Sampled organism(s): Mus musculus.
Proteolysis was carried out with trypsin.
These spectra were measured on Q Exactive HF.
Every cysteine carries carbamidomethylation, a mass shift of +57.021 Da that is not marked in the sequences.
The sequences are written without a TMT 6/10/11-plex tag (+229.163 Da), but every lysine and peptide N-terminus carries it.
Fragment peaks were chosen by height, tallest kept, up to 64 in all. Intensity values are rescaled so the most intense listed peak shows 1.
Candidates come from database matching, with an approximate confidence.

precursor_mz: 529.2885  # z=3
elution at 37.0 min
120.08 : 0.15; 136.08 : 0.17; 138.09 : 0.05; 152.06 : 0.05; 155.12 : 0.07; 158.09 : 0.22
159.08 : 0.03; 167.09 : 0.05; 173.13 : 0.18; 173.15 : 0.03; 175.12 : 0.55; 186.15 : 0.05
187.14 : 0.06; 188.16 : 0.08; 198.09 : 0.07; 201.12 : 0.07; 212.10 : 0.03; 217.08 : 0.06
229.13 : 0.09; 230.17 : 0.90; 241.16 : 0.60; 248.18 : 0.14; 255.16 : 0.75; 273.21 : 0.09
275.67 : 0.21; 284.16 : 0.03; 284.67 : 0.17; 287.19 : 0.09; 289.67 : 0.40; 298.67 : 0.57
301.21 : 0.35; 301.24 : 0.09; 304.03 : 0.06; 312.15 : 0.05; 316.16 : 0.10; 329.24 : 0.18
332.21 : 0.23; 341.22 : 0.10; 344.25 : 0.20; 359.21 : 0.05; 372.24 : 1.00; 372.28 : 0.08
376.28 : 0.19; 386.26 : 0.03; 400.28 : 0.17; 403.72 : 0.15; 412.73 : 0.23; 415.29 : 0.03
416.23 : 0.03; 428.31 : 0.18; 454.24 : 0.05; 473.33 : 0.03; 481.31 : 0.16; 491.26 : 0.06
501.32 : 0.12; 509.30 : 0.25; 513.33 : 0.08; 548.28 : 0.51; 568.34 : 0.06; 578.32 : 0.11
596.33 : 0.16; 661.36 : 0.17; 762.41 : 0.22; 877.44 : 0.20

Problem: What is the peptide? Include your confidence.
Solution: AAHSIDTLGSASAR (99%)

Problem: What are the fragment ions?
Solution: y1-NH3 at 158.09 | internal SA at 159.08 | internal SI-CO at 173.13 | y1 at 175.12 | internal SI at 201.12 | internal DT at 217.08 | y2-NH3 at 229.13 | tag ion at 230.17 | b3++ at 255.16 | a1 at 273.21 | b4-H2O++ at 289.67 | b4++ at 298.67 | b1 at 301.21 | y3-NH3 at 316.16 | a2 at 344.25 | b2 at 372.24 | b6-H2O++ at 403.72 | b6++ at 412.73 | b7-H2O++ at 454.24 | a3 at 481.31 | y5 at 491.26 | b3 at 509.30 | y6 at 548.28 | a4 at 568.34 | b4-H2O at 578.32 | b4 at 596.33 | y7 at 661.36 | y8 at 762.41 | y9 at 877.44

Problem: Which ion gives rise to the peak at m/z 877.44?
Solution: The ion at m/z 877.44 is y9, corresponding to the last 9 residues (DTLGSASAR), charge 1+.